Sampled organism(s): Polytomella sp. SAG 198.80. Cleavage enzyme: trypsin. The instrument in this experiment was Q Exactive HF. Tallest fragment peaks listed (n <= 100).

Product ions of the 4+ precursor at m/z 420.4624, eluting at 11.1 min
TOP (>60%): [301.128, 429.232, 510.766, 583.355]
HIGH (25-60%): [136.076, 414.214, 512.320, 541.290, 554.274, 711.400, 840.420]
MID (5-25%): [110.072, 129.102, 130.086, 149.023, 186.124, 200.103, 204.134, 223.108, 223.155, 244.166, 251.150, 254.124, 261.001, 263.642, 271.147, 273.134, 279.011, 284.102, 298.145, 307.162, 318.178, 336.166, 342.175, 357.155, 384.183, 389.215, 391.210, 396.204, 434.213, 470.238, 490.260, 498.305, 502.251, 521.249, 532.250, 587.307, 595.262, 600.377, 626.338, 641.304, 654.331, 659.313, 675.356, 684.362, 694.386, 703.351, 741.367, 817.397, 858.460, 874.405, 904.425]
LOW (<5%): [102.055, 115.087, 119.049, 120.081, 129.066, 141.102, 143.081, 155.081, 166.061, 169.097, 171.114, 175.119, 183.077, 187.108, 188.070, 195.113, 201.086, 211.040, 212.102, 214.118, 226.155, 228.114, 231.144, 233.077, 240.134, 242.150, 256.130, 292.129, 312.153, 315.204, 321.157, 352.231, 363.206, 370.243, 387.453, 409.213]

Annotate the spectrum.
y_2 +GK at 204.13, y_3 +N at 318.18, y_4 +A at 389.22, y_4²⁺ at 195.11, y_5 +T at 490.26, y_6 +P at 587.31, y_8²⁺ +NR at 429.23, y_9²⁺ +Y at 510.77, y_10²⁺ +S at 554.27, b_2 +YH at 301.13, b_3 +L at 414.21, b_6 +GTS at 659.31, y_1-H2O at 129.10, y_1-NH3 at 130.09, y_2-H2O at 186.12, y_2-NH3 at 187.11, y_7-H2O²⁺ at 363.21, y_8-NH3 at 840.42, y_9-NH3²⁺ at 502.25, b_3-H2O at 396.20, b_6-H2O at 641.30, b_6-H2O²⁺ at 321.16, a_2 at 273.13, int. LG at 171.11, int. HL-CO at 223.16, int. HL at 251.15, int. YNR at 434.21, int. SYNR at 521.25, immonium H at 110.07, immonium Y at 136.08

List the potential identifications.
YHLGTSYNRPTANGK
Posterior probability: 0.99

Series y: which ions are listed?
y2, y3, y4, y5, y6, y8, y9 and y10.

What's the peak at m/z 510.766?
At m/z 510.766: y_9²⁺, corresponding to the last 9 residues (YNRPTANGK), charge 2+.